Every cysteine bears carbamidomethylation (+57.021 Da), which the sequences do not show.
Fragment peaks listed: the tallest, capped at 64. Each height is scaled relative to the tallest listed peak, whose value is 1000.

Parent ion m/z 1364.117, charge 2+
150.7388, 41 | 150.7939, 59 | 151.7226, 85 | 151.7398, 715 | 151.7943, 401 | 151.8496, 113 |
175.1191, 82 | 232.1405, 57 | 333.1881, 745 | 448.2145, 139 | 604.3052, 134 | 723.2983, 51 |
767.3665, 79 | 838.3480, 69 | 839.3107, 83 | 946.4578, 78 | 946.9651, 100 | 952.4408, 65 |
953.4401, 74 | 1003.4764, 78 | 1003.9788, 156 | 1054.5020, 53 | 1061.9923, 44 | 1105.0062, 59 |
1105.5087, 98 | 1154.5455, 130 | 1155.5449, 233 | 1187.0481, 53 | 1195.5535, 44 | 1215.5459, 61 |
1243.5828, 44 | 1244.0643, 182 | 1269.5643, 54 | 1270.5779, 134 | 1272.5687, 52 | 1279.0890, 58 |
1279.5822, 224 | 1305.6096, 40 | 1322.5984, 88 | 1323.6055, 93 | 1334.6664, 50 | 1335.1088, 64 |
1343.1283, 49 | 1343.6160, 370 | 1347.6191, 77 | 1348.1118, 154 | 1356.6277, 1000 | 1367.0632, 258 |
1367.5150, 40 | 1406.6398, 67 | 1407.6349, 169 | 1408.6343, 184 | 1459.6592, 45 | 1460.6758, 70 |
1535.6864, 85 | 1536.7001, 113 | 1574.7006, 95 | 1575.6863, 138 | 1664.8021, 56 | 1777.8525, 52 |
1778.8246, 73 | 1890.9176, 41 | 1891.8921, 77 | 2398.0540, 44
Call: TAAGGYSDDINKQHDTTNAYGVDTGR [highly likely]
Chemical formula: C112H171N35O45
Monoisotopic mass: 2726.2168 Da
Bond coverage: 11 of 25
Neutral mass: 2726.219 Da
Identified fragments:
- y(1), 175.1191
- y(2), 232.1405
- y(3), 333.1881
- y(4), 448.2145
- y(6), 604.3052
- y(7), 767.3665
- y(9), 952.4408
- y(11), 1154.5455
- y(12), 1269.5643
- y(13), 1406.6398
- b(8), 723.2983
- y(9)+i, 953.4401

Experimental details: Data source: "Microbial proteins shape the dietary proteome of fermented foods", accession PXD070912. Recorded for this sample: material: tempeh; extract: SDS lysate, S-Trap tryptic peptides. The proteins were cleaved with trypsin. Mass spectrometer Orbitrap Exploris 480, fragmentation HCD.